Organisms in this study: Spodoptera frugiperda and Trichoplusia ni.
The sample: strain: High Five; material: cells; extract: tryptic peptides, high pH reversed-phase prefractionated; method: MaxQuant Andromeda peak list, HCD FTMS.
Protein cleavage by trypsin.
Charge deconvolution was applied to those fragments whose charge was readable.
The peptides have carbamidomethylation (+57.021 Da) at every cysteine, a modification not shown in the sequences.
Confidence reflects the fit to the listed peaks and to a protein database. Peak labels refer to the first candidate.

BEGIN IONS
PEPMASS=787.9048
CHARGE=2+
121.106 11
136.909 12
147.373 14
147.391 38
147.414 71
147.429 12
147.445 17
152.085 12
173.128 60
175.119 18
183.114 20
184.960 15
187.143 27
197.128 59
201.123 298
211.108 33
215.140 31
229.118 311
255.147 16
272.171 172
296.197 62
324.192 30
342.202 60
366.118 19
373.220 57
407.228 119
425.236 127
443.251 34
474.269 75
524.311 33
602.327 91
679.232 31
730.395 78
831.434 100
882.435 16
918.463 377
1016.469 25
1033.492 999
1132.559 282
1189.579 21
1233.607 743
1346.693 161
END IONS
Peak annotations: 175.119 y(1); 187.143 internal-IT-CO; 197.128 internal-IT-H2O; 201.123 a(2); 211.108 b(2)-H2O; 215.140 internal-IT; 229.118 b(2); 255.147 y(2)-NH3; 272.171 y(2); 324.192 b(3)-H2O; 342.202 b(3); 373.220 y(3); 425.236 b(4)-H2O; 443.251 b(4); 474.269 y(4); 524.311 b(5)-H2O; 602.327 y(5); 831.434 y(7); 918.463 y(8); 1016.469 y(9)-NH3; 1033.492 y(9); 1132.559 y(10); 1233.607 y(11); 1346.693 y(12)
Peptide: EVITVDSTQQTTPR
ID confidence: confident, 99%
Chemical formula: C65H111N19O26
Calculated mass: 1573.7948 Da
Matched intensity: 87%
Bonds covered: 11 of 13
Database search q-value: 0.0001
Measured neutral mass: 1573.795 Da